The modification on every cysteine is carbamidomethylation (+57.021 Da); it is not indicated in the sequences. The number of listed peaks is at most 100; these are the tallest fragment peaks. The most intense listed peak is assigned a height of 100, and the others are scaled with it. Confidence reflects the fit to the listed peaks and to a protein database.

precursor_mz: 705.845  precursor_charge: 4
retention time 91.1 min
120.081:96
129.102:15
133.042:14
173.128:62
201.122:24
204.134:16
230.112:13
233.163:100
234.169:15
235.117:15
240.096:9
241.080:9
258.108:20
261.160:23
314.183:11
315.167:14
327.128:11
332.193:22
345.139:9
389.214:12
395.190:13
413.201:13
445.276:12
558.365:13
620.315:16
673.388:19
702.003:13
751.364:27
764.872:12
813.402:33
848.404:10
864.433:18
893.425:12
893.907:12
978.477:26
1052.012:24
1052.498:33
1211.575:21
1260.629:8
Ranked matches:
1) FIQESIFGLCPHMTEDNKDLIQGK (0.99)
Monoisotopic mass: 2819.3622 Da | Cleavages seen: 13 of 23 | Taxon: Rattus norvegicus | Neutral mass: 2819.351 Da
What each peak is: 204.13 (y2+), 332.19 (y3+), 445.28 (y4+), 558.37 (y5+), 673.39 (y6+), 1260.63 (y11+), 764.87 (y13++), 813.40 (y14++), 893.43 (y15++), 978.48 (y17++), 1052.01 (y18++), 261.16 (b2+), 389.21 (b3+), 129.10 (y1-H2O+), 314.18 (y3-H2O+), 315.17 (y3-NH3+), 848.40 (b7-NH3+), 233.16 (a2+), 173.13 (internal SI-CO), 201.12 (internal SI), 230.11 (internal QE-CO), 235.12 (internal PH), 240.10 (internal QE-H2O), 258.11 (internal QE), 327.13 (internal QES-H2O), 345.14 (internal QES), 120.08 (imm F), 133.04 (imm C(cam))

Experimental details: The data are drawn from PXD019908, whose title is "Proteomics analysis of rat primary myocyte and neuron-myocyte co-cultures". Species: Rattus norvegicus. Protease: trypsin. What were the spectra measured on? Q Exactive.